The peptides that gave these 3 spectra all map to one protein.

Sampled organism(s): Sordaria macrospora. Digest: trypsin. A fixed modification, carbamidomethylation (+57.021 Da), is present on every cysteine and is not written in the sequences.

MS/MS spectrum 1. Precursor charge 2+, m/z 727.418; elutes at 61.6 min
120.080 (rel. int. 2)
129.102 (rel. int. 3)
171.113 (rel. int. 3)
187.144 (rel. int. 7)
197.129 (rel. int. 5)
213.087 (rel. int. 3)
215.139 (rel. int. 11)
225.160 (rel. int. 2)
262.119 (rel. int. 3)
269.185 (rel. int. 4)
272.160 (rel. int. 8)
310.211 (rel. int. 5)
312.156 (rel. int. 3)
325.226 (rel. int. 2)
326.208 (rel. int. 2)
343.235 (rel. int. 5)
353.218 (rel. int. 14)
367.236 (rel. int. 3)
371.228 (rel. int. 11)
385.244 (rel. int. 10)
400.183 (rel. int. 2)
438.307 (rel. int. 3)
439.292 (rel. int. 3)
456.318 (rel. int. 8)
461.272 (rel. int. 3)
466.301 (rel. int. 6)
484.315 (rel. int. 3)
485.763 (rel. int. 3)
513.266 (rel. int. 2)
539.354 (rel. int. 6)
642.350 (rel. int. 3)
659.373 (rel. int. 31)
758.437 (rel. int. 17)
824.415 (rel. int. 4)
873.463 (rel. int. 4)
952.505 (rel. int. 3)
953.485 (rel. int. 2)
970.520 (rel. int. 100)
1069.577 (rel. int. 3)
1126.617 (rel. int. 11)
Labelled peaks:
461.272  y4
659.373  y6 +PT
758.437  y7 +V
873.463  y8 +D
970.520  y9 +P
485.763  y9^2
1069.577  y10 +V
1126.617  y11 +G
215.139  b2 +LT
385.244  b4 +IG
484.315  b5 +V
129.102  y1-H2O
642.350  y6-NH3
952.505  y9-H2O
953.485  y9-NH3
197.129  b2-H2O
310.211  b3-H2O
367.236  b4-H2O
466.301  b5-H2O
187.144  a2
456.318  a5
171.113  internal IG
213.087  internal PD
272.160  internal TIG
312.156  internal VPD
371.228  internal TIGV
400.183  internal PTSN
513.266  internal PTSNL
Candidate: LTIGVPDVPTSNLK
Estimated probability: 99%

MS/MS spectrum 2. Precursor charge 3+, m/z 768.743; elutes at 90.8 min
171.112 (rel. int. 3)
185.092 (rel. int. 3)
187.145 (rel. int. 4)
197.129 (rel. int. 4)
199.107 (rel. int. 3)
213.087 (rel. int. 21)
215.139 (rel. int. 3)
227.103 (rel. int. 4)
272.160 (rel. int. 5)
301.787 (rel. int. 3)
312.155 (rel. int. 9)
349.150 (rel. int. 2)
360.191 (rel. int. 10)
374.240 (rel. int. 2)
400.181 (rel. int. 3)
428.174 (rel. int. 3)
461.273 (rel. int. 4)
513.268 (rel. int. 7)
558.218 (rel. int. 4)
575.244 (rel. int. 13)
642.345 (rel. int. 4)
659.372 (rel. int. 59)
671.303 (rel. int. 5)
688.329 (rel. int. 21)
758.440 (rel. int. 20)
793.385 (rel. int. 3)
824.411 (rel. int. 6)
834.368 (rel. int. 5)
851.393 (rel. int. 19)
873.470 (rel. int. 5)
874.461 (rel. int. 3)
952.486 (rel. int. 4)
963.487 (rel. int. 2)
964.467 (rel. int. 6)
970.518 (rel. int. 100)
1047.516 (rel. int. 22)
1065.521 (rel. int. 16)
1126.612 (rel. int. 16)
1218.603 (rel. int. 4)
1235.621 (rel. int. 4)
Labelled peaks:
374.240  y3 +NLK
461.273  y4 +S
659.372  y6 +PT
758.440  y7 +V
873.470  y8 +D
970.518  y9 +P
1126.612  y11 +GV
227.103  b2 +PE
428.174  b4 +SN
575.244  b5 +F
688.329  b6 +I
851.393  b7 +Y
964.467  b8 +L
1065.521  b9 +T
1235.621  b11 +IG
642.345  y6-NH3
558.218  b5-NH3
671.303  b6-NH3
834.368  b7-NH3
1047.516  b9-H2O
1218.603  b11-NH3
199.107  a2
400.181  a4
171.112  internal IG
185.092  internal PD-CO
187.145  internal LT-CO
197.129  internal VP
213.087  internal PD
215.139  internal LT
272.160  internal TIG
312.155  internal VPD
349.150  internal SNF
513.268  internal PTSNL
Candidate: PESNFIYLTIGVPDVPTSNLK
Estimated probability: 99%

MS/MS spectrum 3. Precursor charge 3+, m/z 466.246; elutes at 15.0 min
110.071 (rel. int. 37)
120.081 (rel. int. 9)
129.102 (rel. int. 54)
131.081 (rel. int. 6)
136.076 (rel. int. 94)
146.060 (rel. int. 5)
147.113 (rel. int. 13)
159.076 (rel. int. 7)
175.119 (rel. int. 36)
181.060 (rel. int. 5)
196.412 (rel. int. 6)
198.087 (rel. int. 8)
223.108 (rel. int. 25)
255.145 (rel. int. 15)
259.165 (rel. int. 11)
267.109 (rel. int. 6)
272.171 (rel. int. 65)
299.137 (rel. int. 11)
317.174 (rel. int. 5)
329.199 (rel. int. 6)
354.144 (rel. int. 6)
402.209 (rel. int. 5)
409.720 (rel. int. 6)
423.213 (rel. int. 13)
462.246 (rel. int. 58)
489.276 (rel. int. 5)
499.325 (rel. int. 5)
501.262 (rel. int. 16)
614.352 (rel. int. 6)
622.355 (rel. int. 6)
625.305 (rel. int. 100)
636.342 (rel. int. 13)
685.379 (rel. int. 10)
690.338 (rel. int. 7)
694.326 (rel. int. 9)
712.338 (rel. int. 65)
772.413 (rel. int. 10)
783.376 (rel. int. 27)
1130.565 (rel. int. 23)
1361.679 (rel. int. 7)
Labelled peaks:
175.119  y1 +R
272.171  y2 +P
462.246  y3 +W(kyn)
625.305  y4 +Y
712.338  y5 +S
783.376  y6 +A
129.102  b2^2 +KK
499.325  b4 +EL
614.352  b5 +D
685.379  b6 +A
772.413  b7 +S
255.145  y2-NH3
694.326  y5-H2O
131.081  internal AS-CO
159.076  internal AS
354.144  internal YW(kyn)
136.076  Y immonium
Candidate: KKELDASYW(kyn)PR
Estimated probability: 90%

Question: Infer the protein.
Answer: CS domain-containing protein (SMACR_02474, A0A8S8ZKS4).

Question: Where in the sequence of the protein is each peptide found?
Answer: PESNFIYLTIGVPDVPTSNLK (20-40), LTIGVPDVPTSNLK (27-40), KKELDASYWPR (91-101).

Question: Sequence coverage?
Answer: Of the 221 residues in the protein, the peptides cover 32, or 14%.